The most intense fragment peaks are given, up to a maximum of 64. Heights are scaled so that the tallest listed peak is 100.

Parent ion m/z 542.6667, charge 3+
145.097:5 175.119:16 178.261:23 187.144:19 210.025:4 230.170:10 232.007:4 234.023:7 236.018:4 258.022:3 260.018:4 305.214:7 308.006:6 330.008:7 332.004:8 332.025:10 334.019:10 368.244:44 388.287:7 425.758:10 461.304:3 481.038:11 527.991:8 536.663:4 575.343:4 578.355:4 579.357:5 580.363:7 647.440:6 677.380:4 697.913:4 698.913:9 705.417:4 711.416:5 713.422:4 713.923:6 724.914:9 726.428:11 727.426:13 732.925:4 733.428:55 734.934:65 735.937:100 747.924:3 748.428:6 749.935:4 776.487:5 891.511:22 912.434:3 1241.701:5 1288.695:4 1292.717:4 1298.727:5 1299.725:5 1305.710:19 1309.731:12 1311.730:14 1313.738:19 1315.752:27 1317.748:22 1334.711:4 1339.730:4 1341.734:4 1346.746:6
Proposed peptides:
1. TIK[TMTpro]EDQK[TMTpro]R | 90%
Formula: C58[13C]14H126N16[15N]4O21
Calculated mass: 1624.9757 Da
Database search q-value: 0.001
Organism: Mus musculus
Precursor neutral mass: 1624.978 Da
Ions assigned:
| m/z | ion |
|---|---|
| 175.12 | y1 |
| 187.14 | a2 |
| 305.21 | cleaved tag |
| 368.24 | y3(2+) |
| 425.76 | y4(2+) |
| 536.66 | p-18(3+) |
| 647.44 | b3 |
| 697.91 | y6-17(2+) |
| 776.49 | b4 |
| 891.51 | b5 |

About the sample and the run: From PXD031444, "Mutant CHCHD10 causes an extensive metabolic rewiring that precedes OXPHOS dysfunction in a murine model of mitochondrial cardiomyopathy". Source organism: Mus musculus. Sample conditions: material: heart. Protease used: trypsin. Acquisition: HCD on Orbitrap Fusion Lumos.